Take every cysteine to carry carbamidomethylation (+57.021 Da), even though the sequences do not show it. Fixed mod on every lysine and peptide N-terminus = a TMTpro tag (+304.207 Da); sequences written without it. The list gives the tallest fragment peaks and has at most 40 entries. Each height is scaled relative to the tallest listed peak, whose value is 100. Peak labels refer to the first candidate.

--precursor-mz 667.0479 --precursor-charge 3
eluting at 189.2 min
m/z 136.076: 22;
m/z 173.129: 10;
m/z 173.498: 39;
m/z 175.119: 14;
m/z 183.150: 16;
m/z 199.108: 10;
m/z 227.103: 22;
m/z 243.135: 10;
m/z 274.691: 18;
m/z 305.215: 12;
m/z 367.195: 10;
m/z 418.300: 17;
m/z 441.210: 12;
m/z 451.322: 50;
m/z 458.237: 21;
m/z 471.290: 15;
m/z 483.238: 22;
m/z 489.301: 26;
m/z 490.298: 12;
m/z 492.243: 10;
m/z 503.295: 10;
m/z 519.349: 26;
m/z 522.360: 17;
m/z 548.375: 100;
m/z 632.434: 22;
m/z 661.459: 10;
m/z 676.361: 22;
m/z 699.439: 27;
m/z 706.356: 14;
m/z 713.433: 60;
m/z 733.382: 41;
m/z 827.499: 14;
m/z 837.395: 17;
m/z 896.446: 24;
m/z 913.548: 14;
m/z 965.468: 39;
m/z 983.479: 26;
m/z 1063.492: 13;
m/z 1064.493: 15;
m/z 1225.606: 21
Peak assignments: y1 +K (451.322); y2 +P (548.375); y2++ (274.691); y3 +L (661.459); b2 +GQ (490.298); b4 +AD (676.361); b5 +G (733.382); b6 +Y (896.446); b7 +S (983.479); b9 +LE (1225.606); b7-H2O (965.468); internal LE (243.135); immonium Y (136.076); cleaved tag (305.215)
Candidate: GQADGYSLEILPK
Confidence in the match: confident
Next best: none
Modified residues: only the fixed ones | Chemical formula: C78[13C]14H149N17[15N]4O27 | Monoisotopic mass: 1998.1283 Da | Precursor mass error: -3.2 ppm | Explained intensity: 45% | Backbone bonds with an ion: 9 of 12 | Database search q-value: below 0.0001 | Species: Mus musculus | Observed mass: 1998.122 Da

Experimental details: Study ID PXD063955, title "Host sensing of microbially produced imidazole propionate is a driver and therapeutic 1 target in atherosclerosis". Material from Mus musculus was analysed. Proteins were proteolysed with trypsin. Instrument = Orbitrap Fusion; fragmentation = HCD.